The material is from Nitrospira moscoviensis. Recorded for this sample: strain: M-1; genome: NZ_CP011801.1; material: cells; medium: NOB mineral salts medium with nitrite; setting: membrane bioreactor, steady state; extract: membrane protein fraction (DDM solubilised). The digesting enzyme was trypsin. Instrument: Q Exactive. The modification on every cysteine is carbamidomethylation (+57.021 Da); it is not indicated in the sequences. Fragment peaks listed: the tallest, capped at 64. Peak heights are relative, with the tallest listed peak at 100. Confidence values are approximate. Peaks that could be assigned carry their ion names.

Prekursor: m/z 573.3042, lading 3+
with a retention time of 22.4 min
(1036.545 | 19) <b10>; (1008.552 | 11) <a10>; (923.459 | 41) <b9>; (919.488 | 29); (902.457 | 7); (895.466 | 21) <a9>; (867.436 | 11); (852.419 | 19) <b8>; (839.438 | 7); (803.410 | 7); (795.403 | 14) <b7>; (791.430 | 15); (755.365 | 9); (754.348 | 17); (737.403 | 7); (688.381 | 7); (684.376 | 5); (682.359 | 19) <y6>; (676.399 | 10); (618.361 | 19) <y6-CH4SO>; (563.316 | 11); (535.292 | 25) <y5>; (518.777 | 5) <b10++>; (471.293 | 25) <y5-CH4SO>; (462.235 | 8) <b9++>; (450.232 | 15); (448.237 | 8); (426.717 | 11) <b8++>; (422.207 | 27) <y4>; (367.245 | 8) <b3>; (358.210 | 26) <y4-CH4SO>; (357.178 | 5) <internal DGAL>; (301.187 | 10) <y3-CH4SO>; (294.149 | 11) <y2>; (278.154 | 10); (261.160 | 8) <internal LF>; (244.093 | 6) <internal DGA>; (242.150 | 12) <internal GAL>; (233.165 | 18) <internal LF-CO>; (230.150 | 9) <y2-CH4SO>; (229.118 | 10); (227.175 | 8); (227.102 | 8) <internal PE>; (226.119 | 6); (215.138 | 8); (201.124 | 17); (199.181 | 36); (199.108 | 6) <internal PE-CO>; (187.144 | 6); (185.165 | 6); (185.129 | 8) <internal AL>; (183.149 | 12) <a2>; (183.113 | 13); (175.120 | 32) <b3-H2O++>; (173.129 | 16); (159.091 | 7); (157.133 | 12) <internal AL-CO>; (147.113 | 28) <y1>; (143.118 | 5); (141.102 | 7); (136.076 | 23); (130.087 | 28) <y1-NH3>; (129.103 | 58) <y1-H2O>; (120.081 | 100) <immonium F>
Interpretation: PLRPESDGALFLGAM[+15.9949]K
Reliability: 99%
Alternatives: none close
Modified residues: oxidation on M15 | Formula: C76H124N20O23S | Calculated monoisotopic mass: 1716.8869 Da | Error: +2.3 ppm | Intensity explained: 66% | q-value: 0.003 | Protein's organism: Nitrospira moscoviensis | Residues whose order the peaks leave open: P1-R3, P4-D7, G13-A14